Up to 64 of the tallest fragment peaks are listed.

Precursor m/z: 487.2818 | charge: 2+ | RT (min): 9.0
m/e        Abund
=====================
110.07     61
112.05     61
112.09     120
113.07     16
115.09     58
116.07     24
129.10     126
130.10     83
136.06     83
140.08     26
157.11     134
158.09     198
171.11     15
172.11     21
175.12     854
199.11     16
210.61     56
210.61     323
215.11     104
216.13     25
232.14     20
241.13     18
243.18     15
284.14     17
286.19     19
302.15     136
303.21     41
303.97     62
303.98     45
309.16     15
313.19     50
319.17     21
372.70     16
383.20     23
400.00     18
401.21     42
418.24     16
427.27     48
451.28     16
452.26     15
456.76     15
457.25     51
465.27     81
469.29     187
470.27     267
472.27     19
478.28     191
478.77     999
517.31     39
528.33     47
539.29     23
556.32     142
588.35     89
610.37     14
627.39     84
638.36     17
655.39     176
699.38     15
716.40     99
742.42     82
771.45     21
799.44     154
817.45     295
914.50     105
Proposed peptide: RTQAVVSGR
Probability: 0.99
Modified residues: none
Elemental formula: C39H72N16O13
Precursor error: +2.6 ppm
Share of listed intensity explained: 67%
Protein match: YTH domain-containing protein 1 (Ythdc1, E9Q5K9)
Order not shown by the fragments: none
Peak assignments: 478.77 = parent-NH3 2+, 175.12 = y1, 817.45 = y8, 158.09 = y1-NH3, 478.28 = parent-H2O 2+, 655.39 = b6, 799.44 = b8, 556.32 = b5, 302.15 = y3-NH3, 157.11 = y1-H2O, 112.09 = imm(R-NH3), 215.11 = y2-NH3, 716.40 = y7, 588.35 = y6, 627.39 = a6, 742.42 = b7, 457.25 = b4, 528.33 = a5, 401.21 = y4-NH3, 517.31 = y5, 539.29 = b5-NH3, 771.45 = a8, 319.17 = y3, 232.14 = y2, 241.13 = b2-NH3, 638.36 = b6-NH3, 418.24 = y4, 171.11 = int(AV), 699.38 = y7-NH3

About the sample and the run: The sample was obtained from Mus musculus. Digestion of the proteins employed trypsin. Note that fragmentation was by HCD.